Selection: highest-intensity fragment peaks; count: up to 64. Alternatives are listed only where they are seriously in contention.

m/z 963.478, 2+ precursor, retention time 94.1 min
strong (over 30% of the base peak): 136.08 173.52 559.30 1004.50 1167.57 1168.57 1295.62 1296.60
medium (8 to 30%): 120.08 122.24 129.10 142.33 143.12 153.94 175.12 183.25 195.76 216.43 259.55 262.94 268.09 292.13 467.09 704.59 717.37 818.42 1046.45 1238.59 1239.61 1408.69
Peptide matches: {"ITDTSIGAYWTSAPGMVR": 0.99}
Chemical formula: C85H132N22O27S
Share of listed intensity explained: 70%
Backbone bonds with an ion: 10 of 17
Protein match: Collagen alpha-1(XII) chain (COL12A1, Q99715)
Protein positions: 916-933
Organism: Homo sapiens
Neutral mass: 1924.941 Da
Explained peaks: 136.08 = imm. Y; 175.12 = y1; 292.13 = internal GAY; 559.30 = y5; 717.37 = y7; 818.42 = y8; 1004.50 = y9; 1167.57 = y10; 1168.57 = y10 13C; 1238.59 = y11; 1295.62 = y12; 1296.60 = b12; 1408.69 = y13

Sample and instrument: Biological source: Homo sapiens. Recorded for this sample: strain: HCA2-hTert; material: primary fibroblasts; genotype: ATG5 knockout; treatment: heavy SILAC labeling (13C6 Arg, 13C6 Lys); time: 0 days of labeling; medium: SILAC MEM with 15% dialyzed FBS; setting: confluent quiescent culture. The method of fragmentation was HCD.